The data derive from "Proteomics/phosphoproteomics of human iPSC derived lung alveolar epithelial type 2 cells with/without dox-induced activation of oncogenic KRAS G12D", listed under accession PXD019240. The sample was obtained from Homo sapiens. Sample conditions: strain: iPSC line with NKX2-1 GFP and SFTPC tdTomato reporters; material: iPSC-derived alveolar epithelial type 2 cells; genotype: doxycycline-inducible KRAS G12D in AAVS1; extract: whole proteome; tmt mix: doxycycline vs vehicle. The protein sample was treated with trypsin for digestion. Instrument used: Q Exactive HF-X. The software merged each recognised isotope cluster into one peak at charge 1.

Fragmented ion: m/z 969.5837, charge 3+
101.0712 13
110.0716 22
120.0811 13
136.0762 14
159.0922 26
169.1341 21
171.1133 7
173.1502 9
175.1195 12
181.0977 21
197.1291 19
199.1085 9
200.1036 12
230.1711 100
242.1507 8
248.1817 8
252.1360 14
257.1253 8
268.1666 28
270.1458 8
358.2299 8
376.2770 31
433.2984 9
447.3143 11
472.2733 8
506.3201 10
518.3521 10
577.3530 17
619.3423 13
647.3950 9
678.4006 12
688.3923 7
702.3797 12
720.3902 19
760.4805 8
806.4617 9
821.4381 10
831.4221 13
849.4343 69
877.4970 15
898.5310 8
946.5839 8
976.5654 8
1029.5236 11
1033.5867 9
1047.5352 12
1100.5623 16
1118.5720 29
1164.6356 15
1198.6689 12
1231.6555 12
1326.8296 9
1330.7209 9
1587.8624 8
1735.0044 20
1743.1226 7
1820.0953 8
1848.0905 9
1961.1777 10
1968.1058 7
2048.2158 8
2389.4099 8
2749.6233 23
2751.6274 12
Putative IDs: {"[TMT6plex]-EK[TMT6plex]EFGDK[TMT6plex]VNLLSVLEAAK[TMT6plex]": "99%"}
Molecular formula: C121[13C]16H228N26[15N]4O37
Calculated monoisotopic mass: 2905.7300 Da
Organism: Homo sapiens
Observed mass: 2905.729 Da
Order not shown by the fragments: E1-D6, K7-N9
Fragment matches:
101.0712 13 unassigned
110.0716 22 unassigned
120.0811 13 immonium F
136.0762 14 unassigned
159.0922 26 unassigned
169.1341 21 unassigned
171.1133 7 unassigned
173.1502 9 unassigned
175.1195 12 unassigned
181.0977 21 unassigned
197.1291 19 unassigned
199.1085 9 unassigned
200.1036 12 unassigned
230.1711 100 intact tag
242.1507 8 unassigned
248.1817 8 unassigned
252.1360 14 unassigned
257.1253 8 unassigned
268.1666 28 unassigned
270.1458 8 unassigned
358.2299 8 unassigned
376.2770 31 y1
433.2984 9 unassigned
447.3143 11 y2
472.2733 8 unassigned
506.3201 10 unassigned
518.3521 10 y3
577.3530 17 unassigned
619.3423 13 unassigned
647.3950 9 y4
678.4006 12 unassigned
688.3923 7 unassigned
702.3797 12 unassigned
720.3902 19 unassigned
760.4805 8 y5
806.4617 9 unassigned
821.4381 10 unassigned
831.4221 13 unassigned
849.4343 69 unassigned
877.4970 15 unassigned
898.5310 8 unassigned
946.5839 8 y7
976.5654 8 unassigned
1029.5236 11 unassigned
1033.5867 9 unassigned
1047.5352 12 unassigned
1100.5623 16 unassigned
1118.5720 29 unassigned
1164.6356 15 b6
1198.6689 12 unassigned
1231.6555 12 unassigned
1326.8296 9 unassigned
1330.7209 9 unassigned
1587.8624 8 unassigned
1735.0044 20 b9
1743.1226 7 y12
1820.0953 8 a10
1848.0905 9 b10
1961.1777 10 b11
1968.1058 7 unassigned
2048.2158 8 b12
2389.4099 8 b15
2749.6233 23 unassigned
2751.6274 12 unassigned